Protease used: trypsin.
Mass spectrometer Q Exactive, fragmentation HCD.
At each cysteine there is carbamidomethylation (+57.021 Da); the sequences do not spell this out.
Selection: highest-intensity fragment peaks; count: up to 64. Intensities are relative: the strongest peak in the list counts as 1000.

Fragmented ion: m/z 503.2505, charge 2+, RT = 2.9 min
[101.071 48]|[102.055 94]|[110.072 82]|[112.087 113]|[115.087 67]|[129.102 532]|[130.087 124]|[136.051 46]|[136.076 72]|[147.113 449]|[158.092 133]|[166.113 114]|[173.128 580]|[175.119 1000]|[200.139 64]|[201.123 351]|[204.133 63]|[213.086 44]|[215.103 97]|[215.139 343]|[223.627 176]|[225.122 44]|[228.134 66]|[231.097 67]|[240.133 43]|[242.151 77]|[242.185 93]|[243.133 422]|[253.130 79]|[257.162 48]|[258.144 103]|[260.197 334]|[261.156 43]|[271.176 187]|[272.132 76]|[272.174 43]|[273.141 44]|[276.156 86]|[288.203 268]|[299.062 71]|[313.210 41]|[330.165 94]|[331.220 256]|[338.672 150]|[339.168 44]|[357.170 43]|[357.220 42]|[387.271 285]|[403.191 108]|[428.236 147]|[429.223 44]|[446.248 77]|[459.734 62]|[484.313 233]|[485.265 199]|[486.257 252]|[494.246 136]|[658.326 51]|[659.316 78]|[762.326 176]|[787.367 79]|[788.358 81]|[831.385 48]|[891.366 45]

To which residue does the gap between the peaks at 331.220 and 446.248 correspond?
The match is asparagine (N) with deamidation: gap 115.028, residue mass 115.027.

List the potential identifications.
SLETEN[Deamidated]RR
Posterior probability: 99%
Next best: none

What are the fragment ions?
175.119 -> y1 +R, 331.220 -> y2 +R, 446.248 -> y3 +N[Deamidated], 338.672 -> y5^2 +TE, 403.191 -> y6^2 +E, 459.734 -> y7^2 +L, 201.123 -> b2 +SL, 330.165 -> b3 +E, 831.385 -> b7, 158.092 -> y1-17, 313.210 -> y2-18, 428.236 -> y3-18, 429.223 -> y3-17, 658.326 -> y5-18, 659.316 -> y5-17, 787.367 -> y6-18, 788.358 -> y6-17, 173.128 -> a2, 494.246 -> p-18^2, 102.055 -> Imm-E, 112.087 -> Imm-R-17

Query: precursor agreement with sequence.
theoretical_mz=503.2516; error=-2.2 ppm.

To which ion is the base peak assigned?
The identity of the m/z 175.119 peak is y1: the last residue (R), charge 1+.

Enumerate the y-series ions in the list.
y1, y2, y3, y5, y6 and y7.

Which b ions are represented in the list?
b2, b3 and b7.